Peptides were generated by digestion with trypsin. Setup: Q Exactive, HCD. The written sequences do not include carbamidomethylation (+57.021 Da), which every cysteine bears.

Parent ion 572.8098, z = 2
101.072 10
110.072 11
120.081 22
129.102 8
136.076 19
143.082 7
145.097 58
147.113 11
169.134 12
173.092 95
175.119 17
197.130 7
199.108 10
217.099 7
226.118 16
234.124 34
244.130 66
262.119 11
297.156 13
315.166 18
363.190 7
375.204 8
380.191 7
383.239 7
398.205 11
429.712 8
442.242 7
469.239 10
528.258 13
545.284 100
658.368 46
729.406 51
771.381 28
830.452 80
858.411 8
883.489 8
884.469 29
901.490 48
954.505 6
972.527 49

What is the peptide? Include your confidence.
TAAATALPSWR
Confidence: 0.99
Also possible: none

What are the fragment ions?
y1 = 175.12; y4 = 545.28; y5 = 658.37; y6 = 729.41; y7 = 830.45; y8 = 901.49; y9 = 972.53; b2 = 173.09; b3 = 244.13; b4 = 315.17; y4-NH3 = 528.26; y8-NH3 = 884.47; y8-H2O^2+ = 442.24; b3-H2O = 226.12; b4-H2O = 297.16; b5-H2O = 398.21; b6-H2O = 469.24; a2 = 145.10; internal-AA = 143.08